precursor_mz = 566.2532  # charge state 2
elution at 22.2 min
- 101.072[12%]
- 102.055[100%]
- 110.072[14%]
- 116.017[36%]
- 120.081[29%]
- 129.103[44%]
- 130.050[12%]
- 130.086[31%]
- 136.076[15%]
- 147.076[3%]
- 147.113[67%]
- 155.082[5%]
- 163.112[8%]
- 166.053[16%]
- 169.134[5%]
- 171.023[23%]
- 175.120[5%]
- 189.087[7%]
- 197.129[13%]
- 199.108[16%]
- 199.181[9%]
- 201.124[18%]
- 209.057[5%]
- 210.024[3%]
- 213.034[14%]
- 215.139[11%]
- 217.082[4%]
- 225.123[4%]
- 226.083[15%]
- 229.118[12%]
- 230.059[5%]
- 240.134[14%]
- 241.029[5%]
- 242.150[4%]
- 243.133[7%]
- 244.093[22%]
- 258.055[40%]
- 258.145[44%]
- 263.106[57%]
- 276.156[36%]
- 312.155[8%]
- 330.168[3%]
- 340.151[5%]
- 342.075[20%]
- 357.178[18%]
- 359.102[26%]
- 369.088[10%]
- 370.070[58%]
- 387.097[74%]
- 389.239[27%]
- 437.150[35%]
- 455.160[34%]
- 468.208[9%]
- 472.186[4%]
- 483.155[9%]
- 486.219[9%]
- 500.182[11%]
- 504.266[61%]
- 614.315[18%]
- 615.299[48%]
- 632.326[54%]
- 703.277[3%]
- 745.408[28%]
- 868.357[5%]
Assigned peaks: 147.113 y1+ +K | 276.156 y2+ +E | 389.239 y3+ +I | 504.266 y4+ +D | 632.326 y5+ +Q | 745.408 y6+ +L | 258.055 b2+ +C[+57.0215]N[-17.0265] | 387.097 b3+ +E | 500.182 b4+ +L | 129.103 y1-H2O+ | 130.086 y1-NH3+ | 258.145 y2-H2O+ | 614.315 y5-H2O+ | 615.299 y5-NH3+ | 241.029 b2-NH3+ | 369.088 b3-H2O+ | 370.070 b3-NH3+ | 483.155 b4-NH3+ | 230.059 a2+ | 359.102 a3+ | 472.186 a4+ | 201.124 int DI-CO | 215.139 int EL-CO | 225.123 int EL-H2O | 229.118 int DI | 242.150 int LQ | 243.133 int EL | 244.093 int QD | 340.151 int N[-17.0265]EL | 357.178 int LQD | 468.208 int N[-17.0265]ELQ | 486.219 int ELQD | 101.072 imm(Q) | 102.055 imm(E)
Candidate sequences:
  C[+57.0215]N[-17.0265]ELQDIEK (75%)
  another sequence or form (25%)

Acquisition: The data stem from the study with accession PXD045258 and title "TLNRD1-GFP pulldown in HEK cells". The analysed material came from Homo sapiens. Protein cleavage by trypsin. Setup: Orbitrap Fusion Lumos, HCD.